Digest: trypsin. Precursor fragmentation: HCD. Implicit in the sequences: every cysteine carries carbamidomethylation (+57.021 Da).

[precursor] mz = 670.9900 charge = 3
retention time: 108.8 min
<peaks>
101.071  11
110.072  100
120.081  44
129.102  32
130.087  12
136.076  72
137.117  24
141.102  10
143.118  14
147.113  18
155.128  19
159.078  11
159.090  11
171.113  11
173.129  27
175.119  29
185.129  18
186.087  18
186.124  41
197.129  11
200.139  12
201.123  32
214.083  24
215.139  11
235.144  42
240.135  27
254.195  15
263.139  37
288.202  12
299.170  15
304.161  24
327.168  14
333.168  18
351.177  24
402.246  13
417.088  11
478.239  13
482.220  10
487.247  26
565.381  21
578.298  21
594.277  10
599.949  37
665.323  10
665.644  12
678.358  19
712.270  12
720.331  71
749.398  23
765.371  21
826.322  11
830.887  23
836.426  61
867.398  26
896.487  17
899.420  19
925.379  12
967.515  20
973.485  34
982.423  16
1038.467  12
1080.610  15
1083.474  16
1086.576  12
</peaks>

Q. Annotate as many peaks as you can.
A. y1 (175.119), y4 (402.246), y6 (678.358), y7 (749.398), y8 (836.426), y9 (973.485), y9^2+ (487.247), y10 (1086.576), y14^2+ (765.371), y15^2+ (830.887), y16^2+ (899.420), y16^3+ (599.949), b3 (351.177), b4 (482.220), b6 (712.270), b7 (826.322), b8 (925.379), b9 (1038.467), y9-H2O^2+ (478.239), b3-H2O (333.168), a2 (186.124), internal SA (159.078), immonium H (110.072), immonium F (120.081)

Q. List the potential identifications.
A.
* NVHMN[Deamidated]DNVLHSAFEVGAR (confidence 90%)
* NVHMNDN[Deamidated]VLHSAFEVGAR (confidence 10%)
Same sequence; the site is what is uncertain.